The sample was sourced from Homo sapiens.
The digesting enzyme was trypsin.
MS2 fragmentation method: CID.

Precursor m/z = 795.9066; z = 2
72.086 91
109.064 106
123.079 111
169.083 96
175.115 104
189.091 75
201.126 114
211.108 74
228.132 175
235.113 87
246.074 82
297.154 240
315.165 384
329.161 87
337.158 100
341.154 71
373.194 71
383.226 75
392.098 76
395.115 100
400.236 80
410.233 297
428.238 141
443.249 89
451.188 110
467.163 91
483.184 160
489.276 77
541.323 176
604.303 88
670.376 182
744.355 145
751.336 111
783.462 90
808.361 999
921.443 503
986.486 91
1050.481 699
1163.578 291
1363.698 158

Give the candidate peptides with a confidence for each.
1) VQSLLELGM(+15.99)DSNLR	99%

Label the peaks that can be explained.
211.108 [b(2)-NH3], 228.132 [b(2)], 297.154 [b(3)-H2O], 315.165 [b(3)], 410.233 [b(4)-H2O], 443.249 [internal SLLE], 489.276 [y(4)], 604.303 [y(5)], 670.376 [b(6)], 751.336 [y(6)], 783.462 [b(7)], 808.361 [y(7)], 921.443 [y(8)], 986.486 [y(9)-CH4SO], 1050.481 [y(9)], 1163.578 [y(10)], 1363.698 [y(12)]

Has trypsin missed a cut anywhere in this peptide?
There are none.

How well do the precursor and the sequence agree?
The m/z calculates to 795.9114, so the error is -6.1 ppm.

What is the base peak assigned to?
mz=808.361; ion=y(7); description=the last 7 residues (GMDSNLR), charge 1+

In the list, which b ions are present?
b2, b3, b6 and b7.